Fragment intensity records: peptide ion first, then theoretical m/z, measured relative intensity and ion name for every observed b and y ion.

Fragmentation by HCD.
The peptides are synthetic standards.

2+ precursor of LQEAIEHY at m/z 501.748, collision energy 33
	182.081;1300 [y1]
	242.150;5400 [b2]
	281.137;100 [y4++]
	316.656;300 [y5++]
	319.140;10000 [y2]
	371.193;700 [b3]
	442.230;400 [b4]
	445.206;300 [y7++]
	448.183;4500 [y3]
	561.267;2200 [y4]
	632.304;3601 [y5]
	761.346;6699 [y6]
	889.405;900 [y7]

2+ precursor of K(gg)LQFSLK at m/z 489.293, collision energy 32
	147.113;4700 [y1]
	260.197;2100 [y2]
	347.229;3601 [y3]
	356.229;1400 [b2]
	484.288;1801 [b3]
	494.297;5898 [y4]
	622.356;10000 [y5]
	631.356;800 [b4]
	718.388;1000 [b5]
	735.440;6699 [y6]
	831.472;500 [b6]

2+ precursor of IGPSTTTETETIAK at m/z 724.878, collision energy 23
	147.113;200 [y1]
	171.113;200 [b2]
	218.150;500 [y2]
	268.166;200 [b3]
	331.234;100 [y3]
	355.198;300 [b4]
	432.282;300 [y4]
	456.245;300 [b5]
	557.293;100 [b6]
	639.825;10000 [y12++]
	662.372;400 [y6]
	668.336;3999 [y13++]
	791.415;300 [y7]
	892.462;600 [y8]
	993.510;800 [y9]
	1094.558;500 [y10]
	1181.590;300 [y11]
	1278.642;100 [y12]
	1335.664;200 [y13]

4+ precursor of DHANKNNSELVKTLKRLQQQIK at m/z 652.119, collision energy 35
	147.113;4199 [y1]
	253.093;10000 [b2]
	260.197;2100 [y2]
	324.130;2300 [b3]
	438.173;1000 [b4]
	505.718;1300 [b9++]
	532.682;700 [y13+++]
	562.260;500 [b10++]
	566.268;700 [b5]
	628.396;3201 [y10++]
	692.443;4600 [y11++]
	723.434;1500 [y18+++]
	740.073;900 [b19+++]
	741.978;2700 [y12++]
	761.448;1000 [y19+++]
	785.127;1600 [y20+++]
	798.520;3000 [y13++]
	863.041;1600 [y14++]
	906.557;1600 [y15++]
	963.578;1000 [y16++]
	1020.600;900 [y17++]
	1255.784;800 [y10]

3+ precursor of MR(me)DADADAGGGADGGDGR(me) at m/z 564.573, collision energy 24
	246.156;1000 [y2]
	295.630;600 [y6++]
	331.149;600 [y7++]
	337.650;200 [b6++]
	359.659;900 [y8++]
	361.183;400 [y3]
	388.170;1200 [y9++]
	395.163;1400 [b7++]
	416.681;1899 [y10++]
	418.204;1600 [y4]
	430.682;1600 [b8++]
	452.199;1000 [y11++]
	459.193;1600 [b9++]
	475.226;4800 [y5]
	487.703;2100 [b10++]
	516.214;3799 [b11++]
	551.733;900 [b12++]
	590.253;10000 [y6]
	603.255;600 [b5]
	609.246;700 [b13++]
	661.290;2000 [y7]
	674.293;700 [b6]
	718.311;2300 [y8]
	775.333;2100 [y9]
	789.320;3501 [b7]
	832.354;2700 [y10]
	860.357;2800 [b8]
	903.391;100 [y11]
	917.378;2200 [b9]
	974.400;1200 [b10]
	1031.421;1200 [b11]

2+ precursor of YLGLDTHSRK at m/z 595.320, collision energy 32
	147.113;800 [y1]
	277.155;2500 [b2]
	303.214;200 [y2]
	314.680;400 [y5++]
	334.176;2500 [b3]
	372.193;400 [y6++]
	390.246;1000 [y3]
	428.735;600 [y7++]
	447.260;100 [b4]
	457.246;5400 [y8++]
	513.788;3799 [y9++]
	522.267;400 [b9++]
	527.305;1200 [y4]
	562.287;200 [b5]
	628.353;2800 [y5]
	743.379;3701 [y6]
	800.394;100 [b7]
	856.464;900 [y7]
	887.426;100 [b8]
	913.485;10000 [y8]
	1026.569;900 [y9]
	1043.527;200 [b9]

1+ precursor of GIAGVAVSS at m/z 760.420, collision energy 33
	171.113;2700 [b2]
	193.082;2200 [y2]
	242.150;1899 [b3]
	292.150;600 [y3]
	299.171;10000 [b4]
	363.187;400 [y4]
	398.240;5801 [b5]
	469.277;7002 [b6]
	568.345;1300 [b7]
	590.314;200 [y7]
	655.377;300 [b8]

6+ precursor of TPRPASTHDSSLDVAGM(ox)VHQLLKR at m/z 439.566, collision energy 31
	175.119;4199 [y1]
	178.108;200 [b3++]
	199.108;500 [b2]
	265.505;200 [y6+++]
	303.214;1500 [y2]
	321.826;200 [b9+++]
	329.224;400 [y5++]
	347.539;400 [y8+++]
	350.837;400 [b10+++]
	355.209;500 [b3]
	366.546;900 [y9+++]
	379.848;200 [b11+++]
	390.225;1300 [y10+++]
	397.753;5698 [y6++]
	416.298;1801 [y3]
	423.248;200 [y11+++]
	424.722;1000 [b8++]
	447.288;3201 [y7++]
	455.885;300 [b13+++]
	482.236;5298 [b9++]
	499.285;500 [y13+++]
	520.805;1400 [y8++]
	523.299;400 [b5]
	525.752;4099 [b10++]
	529.382;2900 [y4]
	549.316;10000 [y9++]
	569.268;5698 [b11++]
	584.835;8901 [y10++]
	610.331;1300 [b6]
	625.810;1300 [b12++]
	634.369;800 [y11++]
	657.441;5000 [y5]
	683.323;7300 [b13++]
	691.882;700 [y12++]
	711.378;2200 [b7]
	794.500;4099 [y6]
	848.437;400 [b8]
	893.568;1000 [y7]
	963.464;200 [b9]

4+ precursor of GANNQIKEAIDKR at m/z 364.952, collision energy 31
	129.066;2300 [b2]
	152.111;100 [y2++]
	175.119;2700 [y1]
	209.624;200 [y3++]
	243.109;1600 [b3]
	266.166;600 [y4++]
	287.171;200 [y7+++]
	301.685;1100 [y5++]
	303.214;10000 [y2]
	366.206;500 [y6++]
	418.241;3899 [y3]
	430.253;900 [y7++]
	486.795;200 [y8++]
	520.280;200 [b10++]
	531.325;1300 [y4]
	602.362;2400 [y5]
	731.405;2100 [y6]

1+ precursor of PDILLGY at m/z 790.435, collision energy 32
	182.081;200 [y1]
	213.087;5200 [b2]
	239.103;200 [y2]
	326.171;10000 [b3]
	352.187;300 [y3]
	439.255;4399 [b4]
	465.271;100 [y4]
	552.339;600 [b5]
	609.361;200 [b6]

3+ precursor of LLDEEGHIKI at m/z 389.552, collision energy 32
	132.102;4888 [y1]
	227.175;1222 [b2]
	260.197;10000 [y2]
	373.281;2111 [y3]
	413.227;555 [y7++]
	470.740;1444 [y8++]
	471.245;1000 [b4]
	510.340;1222 [y4]
	527.282;667 [y9++]
	567.361;3667 [y5]
	696.404;3889 [y6]
	794.368;889 [b7]
	825.446;3000 [y7]
	940.473;6221 [y8]

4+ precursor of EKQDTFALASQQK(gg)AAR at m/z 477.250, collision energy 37
	175.119;4299 [y1]
	246.156;3799 [y2]
	258.145;1100 [b2]
	280.169;300 [y4++]
	317.193;7598 [y3]
	386.203;900 [b3]
	408.228;600 [y6++]
	451.744;2300 [y7++]
	487.262;2000 [y8++]
	501.230;1500 [b4]
	543.804;400 [y9++]
	559.331;7100 [y4]
	579.323;300 [y10++]
	602.278;1600 [b5]
	687.390;10000 [y5]
	749.346;800 [b6]
	815.448;3799 [y6]
	820.384;800 [b7]
	902.480;8599 [y7]
	973.517;5698 [y8]
	1086.601;400 [y9]

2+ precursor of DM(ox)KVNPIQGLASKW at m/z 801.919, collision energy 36
	205.097;1451 [y1]
	263.070;10000 [b2]
	333.192;7583 [y2]
	391.165;4517 [b3]
	407.710;323 [b7++]
	420.224;4355 [y3]
	490.233;6450 [b4]
	491.261;3386 [y4]
	500.250;645 [b9++]
	592.311;323 [b11++]
	604.276;3547 [b5]
	661.367;4033 [y6]
	670.888;645 [y12++]
	701.329;484 [b6]
	744.406;323 [y13++]
	789.425;1613 [y7]
	814.413;1129 [b7]
	902.509;645 [y8]
	942.471;323 [b8]
	999.562;5483 [y9]
	1112.577;323 [b10]
	1113.605;3386 [y10]
	1183.614;323 [b11]
	1212.674;968 [y11]